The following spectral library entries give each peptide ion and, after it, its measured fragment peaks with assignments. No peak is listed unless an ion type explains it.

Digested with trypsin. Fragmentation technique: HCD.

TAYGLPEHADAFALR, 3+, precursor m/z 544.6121
[
136.076[999] Imm-Y
145.097[624] a2
563.786[618] y10++
450.738[397] y8++
763.411[376] y7
120.081[322] Imm-F
1126.565[245] y10
577.350[220] y5
900.470[218] y8
173.092[216] b2
692.374[208] y6
175.119[187] y1
221.092[127] YG internal
209.105[108] HA internal
1029.516[97] y9
730.874[87] y13++ M+1
730.371[84] y13++
648.838[83] y12++
364.161[73] PEH internal
143.118[72] GL-CO internal
157.134[69] AL-CO internal
359.241[60] y3
185.129[59] AL internal
292.129[50] AYG internal
171.113[49] GL internal
620.327[46] y11++
193.098[45] YG-CO internal
]
Posterior probability: 0.99